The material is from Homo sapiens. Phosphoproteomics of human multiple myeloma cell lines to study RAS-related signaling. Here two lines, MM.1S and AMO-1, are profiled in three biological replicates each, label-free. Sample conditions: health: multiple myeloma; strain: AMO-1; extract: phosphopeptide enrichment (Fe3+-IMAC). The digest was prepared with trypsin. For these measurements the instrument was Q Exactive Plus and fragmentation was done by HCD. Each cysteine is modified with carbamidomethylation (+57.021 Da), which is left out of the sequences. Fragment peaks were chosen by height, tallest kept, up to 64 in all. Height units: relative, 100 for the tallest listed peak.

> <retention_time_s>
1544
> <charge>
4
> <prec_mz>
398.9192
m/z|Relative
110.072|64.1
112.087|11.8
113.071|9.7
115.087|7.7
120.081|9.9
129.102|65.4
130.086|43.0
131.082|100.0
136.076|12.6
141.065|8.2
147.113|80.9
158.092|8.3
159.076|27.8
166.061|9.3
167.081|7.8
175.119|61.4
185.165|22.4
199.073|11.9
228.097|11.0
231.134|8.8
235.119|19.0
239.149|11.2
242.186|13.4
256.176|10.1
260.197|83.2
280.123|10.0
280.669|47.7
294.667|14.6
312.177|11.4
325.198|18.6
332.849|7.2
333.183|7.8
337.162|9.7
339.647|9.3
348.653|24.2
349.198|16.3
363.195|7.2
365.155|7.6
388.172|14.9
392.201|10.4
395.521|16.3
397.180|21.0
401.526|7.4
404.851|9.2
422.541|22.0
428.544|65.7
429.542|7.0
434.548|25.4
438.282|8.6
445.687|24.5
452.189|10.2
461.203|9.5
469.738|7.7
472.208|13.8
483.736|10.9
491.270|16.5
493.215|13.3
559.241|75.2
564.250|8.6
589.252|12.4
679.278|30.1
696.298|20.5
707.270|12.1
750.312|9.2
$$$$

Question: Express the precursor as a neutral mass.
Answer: The value is 1591.648 Da, the product of (m/z − 1.00728) and 4.

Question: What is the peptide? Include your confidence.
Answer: LVRS(+79.97)PS(+79.97)PHSCHR
Match probability: 0.99
Runners-up: none

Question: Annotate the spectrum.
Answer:
mz,ion
175.12,y1
312.18,y2
472.21,y3
559.24,y4
280.12,y4++
696.30,y5
348.65,y5++
397.18,y6++
158.09,y1-NH3
228.10,y3-NH3++
679.28,y5-NH3
339.65,y5-H2O++
388.17,y6-H2O++
438.28,b4-H3PO4
185.17,a2
110.07,imm(H)
112.09,imm(R-NH3)